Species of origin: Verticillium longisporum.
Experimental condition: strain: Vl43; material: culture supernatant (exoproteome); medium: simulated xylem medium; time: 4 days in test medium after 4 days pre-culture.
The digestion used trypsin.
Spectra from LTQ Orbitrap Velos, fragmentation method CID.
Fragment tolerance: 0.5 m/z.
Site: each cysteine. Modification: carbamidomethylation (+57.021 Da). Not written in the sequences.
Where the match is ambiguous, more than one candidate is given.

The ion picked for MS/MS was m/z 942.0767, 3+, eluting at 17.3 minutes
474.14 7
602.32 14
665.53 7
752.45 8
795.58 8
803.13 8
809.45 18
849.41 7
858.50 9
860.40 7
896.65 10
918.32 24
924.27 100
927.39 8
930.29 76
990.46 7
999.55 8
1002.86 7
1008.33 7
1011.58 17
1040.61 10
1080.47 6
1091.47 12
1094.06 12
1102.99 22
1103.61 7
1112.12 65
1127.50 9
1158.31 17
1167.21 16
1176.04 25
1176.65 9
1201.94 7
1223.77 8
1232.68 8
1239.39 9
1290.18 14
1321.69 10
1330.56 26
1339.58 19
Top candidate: TCVLQGGSGSGSGSGSSSGSSSGSGSSSSGTVK - 0.90
Mods: only the fixed ones
Formula: C105H178N36O53S
Theoretical neutral mass: 2823.2061 Da
Error: +0.8 ppm
Backbone bonds with an ion: 16 of 32
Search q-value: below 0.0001
Residues the ladder does not order: T1-V3, G6-S8, S10-S12, G13-S14, G15-S20, S22-G23, S27-G30
Ion assignments:
474.14 7 n/a
602.32 14 b5
665.53 7 y7
752.45 8 y8
795.58 8 y19²⁺
803.13 8 n/a
809.45 18 y9
849.41 7 b20²⁺
858.50 9 y21-H2O²⁺
860.40 7 b9
896.65 10 y10
918.32 24 n/a
924.27 100 n/a
927.39 8 b22-H2O²⁺
930.29 76 b10-NH3 or y23-H2O²⁺
990.46 7 n/a
999.55 8 b24-H2O²⁺
1002.86 7 n/a
1008.33 7 b24²⁺
1011.58 17 y25²⁺
1040.61 10 y12
1080.47 6 b26²⁺
1091.47 12 b12
1094.06 12 n/a
1102.99 22 y28-H2O²⁺
1103.61 7 n/a
1112.12 65 y28²⁺
1127.50 9 y13
1158.31 17 n/a
1167.21 16 n/a
1176.04 25 y29²⁺
1176.65 9 n/a
1201.94 7 b29-H2O²⁺
1223.77 8 y30-H2O²⁺
1232.68 8 y30²⁺
1239.39 9 b30²⁺
1290.18 14 b31²⁺
1321.69 10 n/a
1330.56 26 b32-H2O²⁺
1339.58 19 b32²⁺